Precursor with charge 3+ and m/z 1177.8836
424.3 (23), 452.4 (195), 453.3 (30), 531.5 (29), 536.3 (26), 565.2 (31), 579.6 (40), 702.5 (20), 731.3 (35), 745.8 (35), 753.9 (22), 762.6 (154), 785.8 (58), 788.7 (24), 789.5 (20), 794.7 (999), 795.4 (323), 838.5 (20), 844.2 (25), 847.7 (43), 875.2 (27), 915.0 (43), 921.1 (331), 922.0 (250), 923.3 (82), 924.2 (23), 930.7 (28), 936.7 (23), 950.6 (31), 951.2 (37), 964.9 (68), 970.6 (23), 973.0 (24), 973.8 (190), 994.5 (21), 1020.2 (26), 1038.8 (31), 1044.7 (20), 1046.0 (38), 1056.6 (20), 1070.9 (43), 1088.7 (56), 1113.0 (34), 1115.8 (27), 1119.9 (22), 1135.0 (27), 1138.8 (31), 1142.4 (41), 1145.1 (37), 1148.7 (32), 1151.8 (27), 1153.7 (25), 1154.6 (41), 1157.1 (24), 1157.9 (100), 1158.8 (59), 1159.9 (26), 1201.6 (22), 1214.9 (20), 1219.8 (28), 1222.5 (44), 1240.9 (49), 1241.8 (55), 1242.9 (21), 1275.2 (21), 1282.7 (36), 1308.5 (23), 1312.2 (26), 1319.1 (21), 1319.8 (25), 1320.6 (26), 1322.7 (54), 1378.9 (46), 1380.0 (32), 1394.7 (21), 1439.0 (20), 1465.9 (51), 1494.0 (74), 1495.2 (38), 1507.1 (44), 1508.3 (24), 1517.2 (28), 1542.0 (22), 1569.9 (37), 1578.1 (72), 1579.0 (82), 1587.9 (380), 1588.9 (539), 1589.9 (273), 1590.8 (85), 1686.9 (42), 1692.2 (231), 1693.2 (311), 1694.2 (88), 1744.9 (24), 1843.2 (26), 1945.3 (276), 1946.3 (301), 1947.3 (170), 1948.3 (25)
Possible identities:
1. [+304.2071]-FPPLGGGGGIGYEANPGVPPATM[+15.9949]SGSMM[+15.9949]GSDMR (30%)
2. [+304.2071]-FPPLGGGGGIGYEANPGVPPATM[+15.9949]SGSM[+15.9949]MGSDMR (25%)
3. [+304.2071]-FPPLGGGGGIGYEANPGVPPATMSGSM[+15.9949]M[+15.9949]GSDMR (20%)
4. [+304.2071]-FPPLGGGGGIGYEANPGVPPATM[+15.9949]SGSMMGSDM[+15.9949]R (5%)
5. none of these (20%)
The doubt is over which residue is modified.
Peak annotations (first sequence):
ion	m/z
b(1)	452.4
b(1) isotope	453.3
y(15)^2	794.7
y(16)^2	844.2
y(18)^2	921.1
y(9)-17	970.6
y(10)-18	1056.6
b(10)	1157.9
b(10) isotope	1158.8
b(11)	1214.9
y(12)	1322.7
b(13)	1507.1
b(13) isotope	1508.3
b(14)	1578.1
b(14) isotope	1579.0
y(15)	1587.9
y(16)	1686.9
b(15)	1692.2
b(18)	1945.3
b(18) isotope	1946.3

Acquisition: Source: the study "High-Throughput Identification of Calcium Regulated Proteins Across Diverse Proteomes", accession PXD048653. The origin of the sample is Homo sapiens. Experimental condition: strain: HEK293T; material: cell lysate, soluble fraction after heating; treatment: thermal gradient 42-62 °C (PISA). Proteolysis was carried out with trypsin. Mass spectrometer Orbitrap Eclipse, fragmentation CID. Fragment masses are of low resolution, good to about 0.5 m/z.